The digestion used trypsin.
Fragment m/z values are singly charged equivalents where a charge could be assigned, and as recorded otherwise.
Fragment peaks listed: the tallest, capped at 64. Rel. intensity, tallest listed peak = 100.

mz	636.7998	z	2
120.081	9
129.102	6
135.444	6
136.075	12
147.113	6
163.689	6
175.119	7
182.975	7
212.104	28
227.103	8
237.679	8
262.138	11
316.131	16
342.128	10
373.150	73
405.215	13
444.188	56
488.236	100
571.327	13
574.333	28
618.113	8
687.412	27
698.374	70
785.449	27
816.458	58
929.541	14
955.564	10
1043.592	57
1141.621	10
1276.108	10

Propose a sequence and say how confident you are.
[-17.0265]-QFGGAMPLPEDK
P(correct): 99%
Next best: none found

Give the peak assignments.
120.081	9 imm F
129.102	6 y1-18
135.444	6 ?
136.075	12 ?
147.113	6 y1
163.689	6 ?
175.119	7 ?
182.975	7 ?
212.104	28 ?
227.103	8 int. PE
237.679	8 ?
262.138	11 y2
316.131	16 b3
342.128	10 int. PED
373.150	73 b4
405.215	13 ?
444.188	56 b5
488.236	100 y4
571.327	13 ?
574.333	28 ?
618.113	8 ?
687.412	27 ?
698.374	70 y6
785.449	27 ?
816.458	58 ?
929.541	14 ?
955.564	10 ?
1043.592	57 ?
1141.621	10 ?
1276.108	10 ?

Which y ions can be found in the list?
y1, y2, y4 and y6.

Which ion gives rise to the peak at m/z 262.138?
The signal at m/z 262.138 is annotated y2: the last 2 residues (DK), charge 1+.